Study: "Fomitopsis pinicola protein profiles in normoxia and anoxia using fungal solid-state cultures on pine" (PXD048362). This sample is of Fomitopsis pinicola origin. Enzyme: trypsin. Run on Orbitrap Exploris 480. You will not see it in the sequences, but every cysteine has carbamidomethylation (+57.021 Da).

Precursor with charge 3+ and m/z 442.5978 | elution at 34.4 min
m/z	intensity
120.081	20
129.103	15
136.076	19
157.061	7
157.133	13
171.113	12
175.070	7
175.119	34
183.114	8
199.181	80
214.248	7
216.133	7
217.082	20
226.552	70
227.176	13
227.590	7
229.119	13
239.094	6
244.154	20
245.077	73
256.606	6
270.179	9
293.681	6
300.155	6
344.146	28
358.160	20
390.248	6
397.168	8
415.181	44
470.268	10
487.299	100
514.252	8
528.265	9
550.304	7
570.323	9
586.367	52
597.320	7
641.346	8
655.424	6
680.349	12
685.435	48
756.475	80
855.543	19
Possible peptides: {"IIDEVAVVPSKR": "99%"}
PTMs: none
Calculated monoisotopic mass: 1324.7715 Da
Mass error: +0.1 ppm
Bond coverage: 8 of 11
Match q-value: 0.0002
Protein match: 40S ribosomal protein S17 (DAEQUDRAFT_699665, A0A165L032)
Position in protein: 34-45
Peak assignments: 171.11 internal VA, 175.12 y1, 199.18 a2, 216.13 internal SK, 217.08 internal DE-CO, 227.18 b2, 229.12 internal ID, 244.15 y4(2+), 245.08 internal DE, 270.18 internal VAV, 300.16 internal EVA, 344.15 internal DEV, 358.16 internal IDE, 390.25 y3, 415.18 internal DEVA, 470.27 y4-NH3, 487.30 y4, 550.30 y10(2+), 570.32 b5, 586.37 y5, 641.35 b6, 685.44 y6, 756.48 y7, 855.54 y8